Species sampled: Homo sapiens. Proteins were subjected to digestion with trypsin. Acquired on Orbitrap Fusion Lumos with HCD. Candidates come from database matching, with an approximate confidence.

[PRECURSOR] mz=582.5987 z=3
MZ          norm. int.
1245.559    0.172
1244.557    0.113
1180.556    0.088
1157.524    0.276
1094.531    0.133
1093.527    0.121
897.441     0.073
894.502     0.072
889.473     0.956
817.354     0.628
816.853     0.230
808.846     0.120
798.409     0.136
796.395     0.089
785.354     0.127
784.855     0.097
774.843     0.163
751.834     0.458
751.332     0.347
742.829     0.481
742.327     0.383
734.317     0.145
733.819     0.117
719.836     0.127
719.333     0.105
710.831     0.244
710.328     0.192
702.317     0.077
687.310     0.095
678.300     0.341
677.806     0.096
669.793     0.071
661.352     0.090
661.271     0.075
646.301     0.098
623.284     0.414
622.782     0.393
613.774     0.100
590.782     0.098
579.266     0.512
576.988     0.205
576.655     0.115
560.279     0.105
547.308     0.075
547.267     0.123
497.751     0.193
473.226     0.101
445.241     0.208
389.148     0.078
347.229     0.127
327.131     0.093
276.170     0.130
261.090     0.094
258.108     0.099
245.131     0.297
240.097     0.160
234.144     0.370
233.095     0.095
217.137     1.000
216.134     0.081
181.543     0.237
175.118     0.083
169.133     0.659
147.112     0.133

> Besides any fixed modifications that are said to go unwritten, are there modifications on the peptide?
Yes. What should be reported: oxidation on M8.

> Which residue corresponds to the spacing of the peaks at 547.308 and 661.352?
Between the peaks lies a gap of 114.044, matching asparagine (N), for which the residue mass is 114.043.

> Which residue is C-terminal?
Residue: lysine (K).

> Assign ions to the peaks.
* 147.112 = y1
* 234.144 = y2
* 347.229 = y3
* 547.308 = y5
* 661.352 = y6
* 798.409 = y7
* 473.226 = y8++
* 1157.524 = y10
* 579.266 = y10++
* 1244.557 = y11
* 622.782 = y11++
* 751.332 = y13++
* 816.853 = y14++
* 245.131 = b2
* 216.134 = y2-H2O
* 1093.527 = y10-CH4SO
* 547.267 = y10-CH4SO++
* 1180.556 = y11-CH4SO
* 590.782 = y11-CH4SO++
* 613.774 = y11-H2O++
* 677.806 = y12-H2O++
* 678.300 = y12-NH3++
* 719.333 = y13-CH4SO++
* 742.327 = y13-H2O++
* 784.855 = y14-CH4SO++
* 217.137 = a2
* 233.095 = internal-ME-CO
* 240.097 = internal-EQ-H2O
* 258.108 = internal-EQ
* 261.090 = internal-ME
* 389.148 = internal-MEQ
* 623.284 = y11++ iso1
* 719.836 = y13-CH4SO++ iso1
* 742.829 = y13-H2O++ iso1
* 751.834 = y13++ iso1
* 785.354 = y14-CH4SO++ iso1
* 1094.531 = y10-CH4SO iso1
* 1245.559 = y11 iso1

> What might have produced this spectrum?
IMEQSPDM(ox)HNAEISK [confident, 99%]

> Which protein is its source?
Transcription factor SOX-11 (SOX11, P35716), residues 67 to 81; the same sequence is also encoded elsewhere (other genes: 1).